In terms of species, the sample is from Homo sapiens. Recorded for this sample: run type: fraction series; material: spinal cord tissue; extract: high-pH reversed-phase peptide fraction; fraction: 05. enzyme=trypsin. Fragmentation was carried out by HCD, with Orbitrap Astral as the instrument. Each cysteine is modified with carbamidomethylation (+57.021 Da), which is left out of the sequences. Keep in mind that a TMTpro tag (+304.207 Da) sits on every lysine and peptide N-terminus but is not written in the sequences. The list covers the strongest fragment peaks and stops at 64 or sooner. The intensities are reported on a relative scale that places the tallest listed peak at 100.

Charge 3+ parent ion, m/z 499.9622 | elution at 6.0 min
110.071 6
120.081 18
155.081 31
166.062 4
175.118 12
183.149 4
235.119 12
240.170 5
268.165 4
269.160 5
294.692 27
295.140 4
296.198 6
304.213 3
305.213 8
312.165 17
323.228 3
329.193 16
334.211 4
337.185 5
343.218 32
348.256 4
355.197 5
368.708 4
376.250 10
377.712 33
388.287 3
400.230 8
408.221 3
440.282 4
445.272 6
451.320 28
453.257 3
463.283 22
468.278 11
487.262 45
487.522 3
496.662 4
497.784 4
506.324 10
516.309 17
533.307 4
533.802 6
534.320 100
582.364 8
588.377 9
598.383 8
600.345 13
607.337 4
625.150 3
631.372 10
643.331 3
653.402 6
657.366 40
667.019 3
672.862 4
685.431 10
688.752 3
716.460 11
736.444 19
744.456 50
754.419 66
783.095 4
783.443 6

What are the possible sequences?
ASAPLPGLSAPGR, 99%

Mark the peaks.
155.08 int. PG; 175.12 y1; 268.17 int. LPG; 305.21 whole tag; 312.17 y3-NH3; 329.19 y3; 348.26 a1; 355.20 int. PGLS; 368.71 y8-H2O++; 376.25 b1; 377.71 y8++; 400.23 y4; 445.27 b2-H2O; 463.28 b2; 487.26 y5; 506.32 a3; 516.31 b3-H2O; 534.32 b3; 600.35 y6; 631.37 b4; 657.37 y7; 716.46 a5; 744.46 b5; 754.42 y8

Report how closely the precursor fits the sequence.
Taking 499.9618 as the calculated m/z, the error equals +0.8 ppm.

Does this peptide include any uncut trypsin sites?
The peptide contains none.

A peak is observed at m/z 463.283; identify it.
The peak at m/z 463.283 is assigned to b2, which represents the first 2 residues (AS), charge 1+.